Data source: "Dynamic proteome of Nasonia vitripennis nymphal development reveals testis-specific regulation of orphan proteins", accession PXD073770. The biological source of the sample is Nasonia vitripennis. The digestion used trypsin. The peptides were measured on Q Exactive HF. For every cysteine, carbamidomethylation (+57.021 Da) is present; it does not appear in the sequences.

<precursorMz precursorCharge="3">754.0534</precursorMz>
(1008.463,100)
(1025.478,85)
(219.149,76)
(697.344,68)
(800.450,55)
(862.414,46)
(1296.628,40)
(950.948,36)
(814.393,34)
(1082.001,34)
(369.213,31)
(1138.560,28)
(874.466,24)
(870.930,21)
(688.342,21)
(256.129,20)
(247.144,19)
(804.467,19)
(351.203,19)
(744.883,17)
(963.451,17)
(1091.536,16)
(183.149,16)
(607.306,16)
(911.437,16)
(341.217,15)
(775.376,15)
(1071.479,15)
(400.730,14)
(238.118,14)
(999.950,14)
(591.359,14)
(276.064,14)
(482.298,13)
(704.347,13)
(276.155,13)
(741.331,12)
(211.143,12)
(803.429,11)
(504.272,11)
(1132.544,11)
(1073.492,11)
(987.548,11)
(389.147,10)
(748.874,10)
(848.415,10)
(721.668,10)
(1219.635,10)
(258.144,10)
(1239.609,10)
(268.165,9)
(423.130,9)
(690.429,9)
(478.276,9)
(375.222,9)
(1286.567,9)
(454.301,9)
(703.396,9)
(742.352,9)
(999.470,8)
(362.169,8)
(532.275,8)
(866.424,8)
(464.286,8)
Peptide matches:
1. GHVAIIVNVASQCGLTDTNYK	90%
Modified residues: only the fixed ones | Calculated monoisotopic mass: 2259.1318 Da | Precursor error: +2.9 ppm | Bond coverage: 8 of 20 | Species: Nasonia vitripennis | Stretches of unproven order: G1-I5, V9-A10, S11-Q12, G14-L15, T16-K21
Annotation:
* 362.169 = y6-H2O^2+
* 478.276 = b5
* 591.359 = b6
* 690.429 = b7
* 741.331 = y6
* 804.467 = b8
* 911.437 = y8
* 1071.479 = y9
* 1286.567 = y11
Probable second peptide in the scan: LPGTIYSAAEEVEK/2 at m/z 753.89, with b2 211.143, b3 268.165, y2 276.155, b4 369.213, y3 375.222, b5 482.298, y6 704.347, y7 775.376, b8 803.429, y8 862.414, b9 874.466, y9 1025.478, b11 1132.544, y10 1138.560, y11 1239.609, y12 1296.628